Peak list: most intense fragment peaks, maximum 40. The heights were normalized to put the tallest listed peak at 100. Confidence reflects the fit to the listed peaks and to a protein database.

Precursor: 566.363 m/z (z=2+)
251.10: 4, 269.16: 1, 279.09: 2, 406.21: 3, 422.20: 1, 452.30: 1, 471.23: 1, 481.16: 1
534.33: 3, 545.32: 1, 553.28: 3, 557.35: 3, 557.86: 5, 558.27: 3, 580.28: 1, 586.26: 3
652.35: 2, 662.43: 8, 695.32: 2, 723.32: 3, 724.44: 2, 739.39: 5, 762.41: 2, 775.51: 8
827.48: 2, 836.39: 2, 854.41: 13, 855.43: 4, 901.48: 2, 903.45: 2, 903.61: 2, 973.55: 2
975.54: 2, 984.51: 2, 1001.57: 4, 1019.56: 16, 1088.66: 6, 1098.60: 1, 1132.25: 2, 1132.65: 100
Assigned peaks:
  452.30 y7^2
  534.33 y4
  557.35 parent-H2O^2
  557.86 parent-NH3^2
  662.43 y5
  775.51 y6
  827.48 b7-NH3
  903.61 y7
Likeliest peptide: EVKIKVFRL (prob. 0.90)
Mods: none | Chemical formula: C54H94N14O12 | Bonds covered: 4 of 8 | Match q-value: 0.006 | Protein: Inactive ubiquitin thioesterase OTULINL (OTULINL, Q9NUU6) | Location: 310-318 | Taxon: Homo sapiens | Order taken from the database: E1-V2, V6-L9
Likely co-fragmented peptide: DYDSVFHHL (2+), giving y2 269.16, b2 279.09, y3 406.21, b4 481.16, y4 553.28, y5 652.35, y6 739.39, y7 854.41

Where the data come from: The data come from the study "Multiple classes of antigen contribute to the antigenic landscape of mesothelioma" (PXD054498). The material is from Homo sapiens. Sample details: material: pleural effusion cells; clinical group: epithelioid malignant pleural mesothelioma; extract: HLA class I peptides (W6/32 immunoprecipitation). Digestion protocol: none (no protease). The peptides were measured on Bruker Daltonics timsTOF series.